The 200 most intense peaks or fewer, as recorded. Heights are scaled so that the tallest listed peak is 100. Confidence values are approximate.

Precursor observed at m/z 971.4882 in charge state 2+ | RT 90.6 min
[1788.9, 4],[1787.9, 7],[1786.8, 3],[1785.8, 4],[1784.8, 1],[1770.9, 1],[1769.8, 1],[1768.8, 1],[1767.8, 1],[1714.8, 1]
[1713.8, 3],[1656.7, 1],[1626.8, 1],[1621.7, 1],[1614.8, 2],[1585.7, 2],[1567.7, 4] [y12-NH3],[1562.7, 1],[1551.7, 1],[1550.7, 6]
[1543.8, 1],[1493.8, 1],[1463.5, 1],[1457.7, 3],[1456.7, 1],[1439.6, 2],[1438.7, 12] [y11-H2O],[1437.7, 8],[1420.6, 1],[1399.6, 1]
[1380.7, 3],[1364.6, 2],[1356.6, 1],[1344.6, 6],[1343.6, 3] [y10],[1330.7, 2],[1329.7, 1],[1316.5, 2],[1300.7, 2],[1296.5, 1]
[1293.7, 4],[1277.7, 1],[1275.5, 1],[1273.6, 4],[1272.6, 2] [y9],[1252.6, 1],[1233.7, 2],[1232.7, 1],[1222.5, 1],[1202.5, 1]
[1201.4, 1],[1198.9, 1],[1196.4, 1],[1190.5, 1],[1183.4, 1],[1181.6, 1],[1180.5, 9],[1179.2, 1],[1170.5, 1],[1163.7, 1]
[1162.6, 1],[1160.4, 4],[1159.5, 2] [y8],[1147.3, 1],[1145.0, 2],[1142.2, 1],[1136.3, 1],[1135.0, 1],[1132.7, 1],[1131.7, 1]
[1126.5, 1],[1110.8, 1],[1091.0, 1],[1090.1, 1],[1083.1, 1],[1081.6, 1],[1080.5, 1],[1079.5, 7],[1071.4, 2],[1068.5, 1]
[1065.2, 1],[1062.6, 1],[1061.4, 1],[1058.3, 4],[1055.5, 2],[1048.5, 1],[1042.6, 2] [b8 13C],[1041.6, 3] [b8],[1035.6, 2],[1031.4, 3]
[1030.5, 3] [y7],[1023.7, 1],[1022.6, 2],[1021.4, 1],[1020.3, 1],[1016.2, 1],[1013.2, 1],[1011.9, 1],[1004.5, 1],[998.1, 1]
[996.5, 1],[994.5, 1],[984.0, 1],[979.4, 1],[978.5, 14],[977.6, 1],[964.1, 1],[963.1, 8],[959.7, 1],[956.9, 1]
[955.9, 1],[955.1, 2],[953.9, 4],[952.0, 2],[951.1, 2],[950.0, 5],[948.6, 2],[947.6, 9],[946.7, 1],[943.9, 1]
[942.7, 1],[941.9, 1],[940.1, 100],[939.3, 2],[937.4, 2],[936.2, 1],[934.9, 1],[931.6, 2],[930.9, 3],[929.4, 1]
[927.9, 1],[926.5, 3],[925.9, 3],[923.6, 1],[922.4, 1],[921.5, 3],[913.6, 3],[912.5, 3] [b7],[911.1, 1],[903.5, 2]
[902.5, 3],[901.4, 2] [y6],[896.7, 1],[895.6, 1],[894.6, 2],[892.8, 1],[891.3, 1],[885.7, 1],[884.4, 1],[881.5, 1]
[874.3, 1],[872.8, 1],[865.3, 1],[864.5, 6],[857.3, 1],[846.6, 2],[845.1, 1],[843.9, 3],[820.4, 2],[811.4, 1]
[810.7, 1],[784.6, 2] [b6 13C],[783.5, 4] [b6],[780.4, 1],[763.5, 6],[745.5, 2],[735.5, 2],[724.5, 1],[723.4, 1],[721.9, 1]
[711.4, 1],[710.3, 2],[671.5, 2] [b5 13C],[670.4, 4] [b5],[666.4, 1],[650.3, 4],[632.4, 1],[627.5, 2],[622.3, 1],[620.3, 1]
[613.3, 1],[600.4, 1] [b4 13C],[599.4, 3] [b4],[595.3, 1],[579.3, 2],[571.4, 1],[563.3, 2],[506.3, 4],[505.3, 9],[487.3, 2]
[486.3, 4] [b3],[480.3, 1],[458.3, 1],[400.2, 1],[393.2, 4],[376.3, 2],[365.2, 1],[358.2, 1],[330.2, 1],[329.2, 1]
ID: [TMT6plex]-GAQLAIEEC[Carbamidomethyl]QYQFR 90%
Modified residues: a TMT 6/10/11-plex tag on the N-terminus and carbamidomethylation on C9
Elemental formula: C82[13C]4H133N22[15N]O26S
Precursor mass error: +0.1 ppm
Bond coverage: 6 of 13
Protein match: Protein Wnt-4 (WNT4, P56705)
Protein positions: 70-83
Species: Homo sapiens
Measured neutral mass: 1940.962 Da
Residues whose order the peaks leave open: G1-Q3, C9-R14

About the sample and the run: The sample under study is from Homo sapiens. The protease here was trypsin. These are CID spectra acquired on Orbitrap Fusion. MS2 resolution: low (0.5 m/z tolerance).